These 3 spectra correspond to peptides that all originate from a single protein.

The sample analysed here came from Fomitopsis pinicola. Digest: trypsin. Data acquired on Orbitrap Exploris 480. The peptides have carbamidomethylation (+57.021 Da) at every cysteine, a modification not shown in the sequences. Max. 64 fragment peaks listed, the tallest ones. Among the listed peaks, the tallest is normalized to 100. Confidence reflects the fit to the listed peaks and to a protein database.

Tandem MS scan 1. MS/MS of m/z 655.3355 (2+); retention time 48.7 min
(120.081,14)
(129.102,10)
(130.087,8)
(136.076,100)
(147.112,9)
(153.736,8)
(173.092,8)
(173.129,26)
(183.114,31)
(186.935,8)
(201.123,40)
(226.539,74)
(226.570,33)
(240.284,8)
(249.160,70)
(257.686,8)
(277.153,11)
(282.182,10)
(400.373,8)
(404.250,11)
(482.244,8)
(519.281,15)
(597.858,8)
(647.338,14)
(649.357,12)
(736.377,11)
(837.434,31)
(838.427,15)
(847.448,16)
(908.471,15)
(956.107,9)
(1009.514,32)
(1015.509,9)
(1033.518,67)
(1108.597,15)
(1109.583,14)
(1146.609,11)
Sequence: YLGESLQDGSLK 99%
What each peak is: 136.076: imm(Y) | 249.160: a2 | 1033.518: y10 | 201.123: int SL | 183.114: int SL-H2O | 173.129: int SL-CO | 847.448: y8 | 519.281: y5 | 647.338: y6 | 277.153: b2 | 1146.609: y11 | 404.250: y4 | 129.102: y1-H2O | 1015.509: y10-H2O | 147.112: y1 | 130.087: y1-NH3

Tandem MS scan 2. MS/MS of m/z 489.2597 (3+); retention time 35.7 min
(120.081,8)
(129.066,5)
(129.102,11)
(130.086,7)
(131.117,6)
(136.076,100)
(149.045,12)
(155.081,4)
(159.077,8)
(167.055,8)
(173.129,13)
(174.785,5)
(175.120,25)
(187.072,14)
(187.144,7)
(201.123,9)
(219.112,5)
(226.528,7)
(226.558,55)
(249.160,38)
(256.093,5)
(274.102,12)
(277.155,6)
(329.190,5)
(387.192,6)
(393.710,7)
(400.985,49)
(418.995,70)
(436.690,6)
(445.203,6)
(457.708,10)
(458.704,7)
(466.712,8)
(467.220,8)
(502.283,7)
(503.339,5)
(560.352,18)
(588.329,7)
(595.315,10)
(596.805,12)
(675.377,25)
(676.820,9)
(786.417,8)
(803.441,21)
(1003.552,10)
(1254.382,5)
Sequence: YLGESLQDGSLKR 99%
What each peak is: 136.076: imm(Y) | 249.160: a2 | 675.377: y6 | 175.120: y1 | 803.441: y7 | 560.352: y5 | 187.072: int GE | 173.129: int SL-CO | 274.102: int GES | 1003.552: y9 | 595.315: y11++ | 201.123: int SL | 786.417: y7-NH3 | 159.077: int GE-CO | 502.283: y9++ | 393.710: y7-NH3++ | 387.192: int LGES | 445.203: b4-H2O | 277.155: b2 | 256.093: int GES-H2O | 503.339: y4 | 329.190: y6-H2O++

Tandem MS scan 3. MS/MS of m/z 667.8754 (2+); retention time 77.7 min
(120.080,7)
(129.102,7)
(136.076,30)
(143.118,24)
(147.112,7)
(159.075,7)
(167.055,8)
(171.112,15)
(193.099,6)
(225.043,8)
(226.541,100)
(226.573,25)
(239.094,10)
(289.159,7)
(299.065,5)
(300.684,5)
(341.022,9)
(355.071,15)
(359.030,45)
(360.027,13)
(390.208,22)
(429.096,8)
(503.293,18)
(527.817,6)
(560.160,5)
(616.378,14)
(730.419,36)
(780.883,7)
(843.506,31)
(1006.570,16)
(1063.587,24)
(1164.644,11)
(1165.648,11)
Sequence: GLTGYLNLISQR 99%
What each peak is: 730.419: y6 | 843.506: y7 | 136.076: imm(Y) | 1063.587: y9 | 143.118: a2 | 390.208: y3 | 503.293: y4 | 1006.570: y8 | 171.112: b2 | 616.378: y5 | 1165.648: y10 isotope | 1164.644: y10 | 159.075: int TG

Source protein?
Enoyl reductase (ER) domain-containing protein (FOMPIDRAFT_1023311, S8EDX8, Fomitopsis schrenkii).

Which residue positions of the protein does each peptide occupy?
GLTGYLNLISQR (259-270), YLGESLQDGSLK (291-302), YLGESLQDGSLKR (291-303).

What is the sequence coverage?
25 of its 342 residues (7%).